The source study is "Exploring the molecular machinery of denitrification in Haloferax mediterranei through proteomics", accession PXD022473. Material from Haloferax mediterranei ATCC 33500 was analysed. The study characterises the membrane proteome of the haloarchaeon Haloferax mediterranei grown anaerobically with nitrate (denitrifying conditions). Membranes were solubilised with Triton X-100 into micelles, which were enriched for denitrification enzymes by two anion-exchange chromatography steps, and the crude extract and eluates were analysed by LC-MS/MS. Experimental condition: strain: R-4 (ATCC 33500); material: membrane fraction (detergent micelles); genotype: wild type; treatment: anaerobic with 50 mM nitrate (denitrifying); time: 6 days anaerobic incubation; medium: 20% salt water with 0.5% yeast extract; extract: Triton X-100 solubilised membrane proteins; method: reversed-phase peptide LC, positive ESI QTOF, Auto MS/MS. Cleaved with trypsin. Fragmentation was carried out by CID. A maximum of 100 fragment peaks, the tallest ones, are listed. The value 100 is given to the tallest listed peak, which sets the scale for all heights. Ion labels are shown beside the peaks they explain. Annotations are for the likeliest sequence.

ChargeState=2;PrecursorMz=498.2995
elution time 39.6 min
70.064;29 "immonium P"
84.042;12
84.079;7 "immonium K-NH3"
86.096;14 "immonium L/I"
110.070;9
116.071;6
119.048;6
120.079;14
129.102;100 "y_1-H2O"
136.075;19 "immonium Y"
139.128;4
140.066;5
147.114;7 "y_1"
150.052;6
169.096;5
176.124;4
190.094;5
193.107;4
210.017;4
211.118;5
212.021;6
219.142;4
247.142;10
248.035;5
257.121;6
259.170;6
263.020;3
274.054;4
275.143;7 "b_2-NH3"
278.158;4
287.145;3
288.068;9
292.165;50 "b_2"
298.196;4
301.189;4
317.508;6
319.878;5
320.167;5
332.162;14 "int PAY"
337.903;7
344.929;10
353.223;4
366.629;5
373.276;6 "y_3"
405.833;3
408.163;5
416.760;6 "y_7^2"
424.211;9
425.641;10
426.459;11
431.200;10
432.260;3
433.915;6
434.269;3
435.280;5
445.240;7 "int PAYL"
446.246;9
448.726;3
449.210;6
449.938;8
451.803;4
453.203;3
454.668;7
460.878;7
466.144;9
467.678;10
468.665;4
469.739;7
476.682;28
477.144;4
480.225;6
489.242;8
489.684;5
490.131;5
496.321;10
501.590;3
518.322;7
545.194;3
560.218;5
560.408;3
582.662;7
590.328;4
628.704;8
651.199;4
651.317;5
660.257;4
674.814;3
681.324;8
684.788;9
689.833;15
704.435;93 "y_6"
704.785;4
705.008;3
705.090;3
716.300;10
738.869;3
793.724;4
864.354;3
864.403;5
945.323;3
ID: YKPAYLLK [0.80]; something unlisted [0.20]